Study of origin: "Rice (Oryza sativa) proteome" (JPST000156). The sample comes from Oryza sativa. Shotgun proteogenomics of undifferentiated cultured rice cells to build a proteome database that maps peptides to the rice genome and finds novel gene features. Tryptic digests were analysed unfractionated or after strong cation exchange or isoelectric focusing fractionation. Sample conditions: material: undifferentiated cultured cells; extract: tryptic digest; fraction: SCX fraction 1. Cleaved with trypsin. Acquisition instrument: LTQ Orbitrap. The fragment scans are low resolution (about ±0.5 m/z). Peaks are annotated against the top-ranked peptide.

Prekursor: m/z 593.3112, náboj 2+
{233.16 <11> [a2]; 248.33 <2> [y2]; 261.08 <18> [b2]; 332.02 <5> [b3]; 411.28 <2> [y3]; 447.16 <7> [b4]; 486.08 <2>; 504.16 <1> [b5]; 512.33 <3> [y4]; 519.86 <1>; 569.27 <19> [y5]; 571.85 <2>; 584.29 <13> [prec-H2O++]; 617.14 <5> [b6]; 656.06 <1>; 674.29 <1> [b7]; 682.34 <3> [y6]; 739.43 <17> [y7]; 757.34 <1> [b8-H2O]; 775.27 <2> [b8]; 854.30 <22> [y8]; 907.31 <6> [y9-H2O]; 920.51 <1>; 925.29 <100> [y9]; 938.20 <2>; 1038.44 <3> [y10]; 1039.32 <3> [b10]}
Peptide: FLADGLGTYTK
Assignment confidence: 0.99
Could also be: none
Molecular formula: C55H84N12O17; Explained intensity: 97%; Bond coverage: 10 of 10; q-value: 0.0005; From protein: Peroxiredoxin-2C (PRXIIC, Q9FR35); Location: 100-110; Protein's organism: Oryza sativa